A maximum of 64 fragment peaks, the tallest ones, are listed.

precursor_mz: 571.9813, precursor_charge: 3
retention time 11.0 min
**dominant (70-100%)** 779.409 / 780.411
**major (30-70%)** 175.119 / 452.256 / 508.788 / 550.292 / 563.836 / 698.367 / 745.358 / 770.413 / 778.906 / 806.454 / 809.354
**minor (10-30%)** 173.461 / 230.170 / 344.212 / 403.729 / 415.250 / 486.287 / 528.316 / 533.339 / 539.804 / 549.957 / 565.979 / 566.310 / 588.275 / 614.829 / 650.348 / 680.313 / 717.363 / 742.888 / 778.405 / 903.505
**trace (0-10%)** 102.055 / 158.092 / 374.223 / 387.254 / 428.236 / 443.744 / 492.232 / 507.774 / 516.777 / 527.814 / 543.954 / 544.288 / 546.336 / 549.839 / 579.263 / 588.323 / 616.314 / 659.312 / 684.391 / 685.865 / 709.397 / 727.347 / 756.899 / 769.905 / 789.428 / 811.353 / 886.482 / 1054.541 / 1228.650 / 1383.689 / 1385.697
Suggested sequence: [+229.1629]-NAAPDK[+229.1629]APGSGDR [confident, 99%]
Formula: C66[13C]8H122N20[15N]2O24 | Theoretical neutral mass: 1712.9211 Da | Explained intensity: 38% | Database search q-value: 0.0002 | Taxon: Homo sapiens | Measured neutral mass: 1712.922 Da
Annotated peaks: 158.09: y1-NH3 | 175.12: y1 | 230.17: intact tag | 344.21: b1 | 387.25: a2 | 415.25: b2 | 486.29: b3 | 508.79: y8++ | 528.32: b6++ | 563.84: b7++ | 565.98: precursor-H2O+++ | 566.31: precursor-H2O+++ M+1 | 588.28: y6 | 614.83: y10++ | 650.35: y11++ | 659.31: y7 | 684.39: b10++ | 685.87: y12++ | 698.37: b5 | 770.41: b12++ | 1228.65: y10

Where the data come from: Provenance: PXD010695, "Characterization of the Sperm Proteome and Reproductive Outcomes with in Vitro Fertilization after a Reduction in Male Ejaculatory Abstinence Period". Sample organism: Homo sapiens. Cleaved with trypsin. Measured on Orbitrap Fusion (HCD).